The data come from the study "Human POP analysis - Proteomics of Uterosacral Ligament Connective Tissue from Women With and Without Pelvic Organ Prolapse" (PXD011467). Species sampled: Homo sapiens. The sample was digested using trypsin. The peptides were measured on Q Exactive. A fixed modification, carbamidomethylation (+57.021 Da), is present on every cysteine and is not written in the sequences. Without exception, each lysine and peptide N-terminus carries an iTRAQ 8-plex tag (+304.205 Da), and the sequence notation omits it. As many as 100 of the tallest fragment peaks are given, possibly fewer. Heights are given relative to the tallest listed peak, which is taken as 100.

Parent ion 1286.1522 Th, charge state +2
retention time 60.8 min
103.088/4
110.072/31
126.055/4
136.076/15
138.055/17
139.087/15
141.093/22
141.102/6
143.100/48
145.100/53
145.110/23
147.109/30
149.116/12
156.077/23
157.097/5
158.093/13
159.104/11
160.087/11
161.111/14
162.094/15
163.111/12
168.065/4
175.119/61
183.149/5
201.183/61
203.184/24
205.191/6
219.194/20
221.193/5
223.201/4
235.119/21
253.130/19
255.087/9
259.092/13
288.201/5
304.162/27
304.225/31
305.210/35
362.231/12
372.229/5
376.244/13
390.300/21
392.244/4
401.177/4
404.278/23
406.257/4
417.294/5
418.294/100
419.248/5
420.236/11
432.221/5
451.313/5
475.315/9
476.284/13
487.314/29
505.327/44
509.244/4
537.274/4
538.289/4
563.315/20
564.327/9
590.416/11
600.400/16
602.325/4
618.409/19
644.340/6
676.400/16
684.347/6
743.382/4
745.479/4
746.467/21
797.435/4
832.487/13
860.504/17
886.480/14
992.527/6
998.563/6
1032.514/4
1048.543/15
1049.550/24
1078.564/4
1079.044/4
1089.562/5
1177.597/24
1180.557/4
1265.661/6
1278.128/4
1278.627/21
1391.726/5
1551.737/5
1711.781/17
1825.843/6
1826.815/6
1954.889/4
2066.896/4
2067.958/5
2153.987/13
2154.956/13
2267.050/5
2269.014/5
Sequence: LSLQNCCLTGAGCGVLSSTLR
Confidence: high
Runners-up: -
PTMs: only the fixed ones; Formula: C98[13C]7H183N32[15N]O35S3; Theoretical neutral mass: 2570.2922 Da; Precursor error: -0.9 ppm; Cleavages seen: 17 of 20; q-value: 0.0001; Source protein: Ribonuclease inhibitor (RNH1, P13489); Protein's organism: Homo sapiens; Precursor neutral mass: 2570.290 Da; Stretches of unproven order: G10-A11, G14-V15, S18-T19
Peak annotations:
  158.093 y1-NH3
  175.119 y1
  288.201 y2
  305.210 cleaved tag
  372.229 y3-NH3
  390.300 a1
  418.294 b1
  476.284 y4
  487.314 b2-H2O
  505.327 b2
  563.315 y5
  590.416 a3
  600.400 b3-H2O
  618.409 b3
  676.400 y6
  746.467 b4
  832.487 y8
  860.504 b5
  992.527 y9
  1032.514 y10-NH3
  1049.550 y10
  1177.597 y12
  1180.557 b7
  1278.627 y13
  1391.726 y14
  1551.737 y15
  1711.781 y16
  1825.843 y17
  2153.987 y20
  2267.050 b19-NH3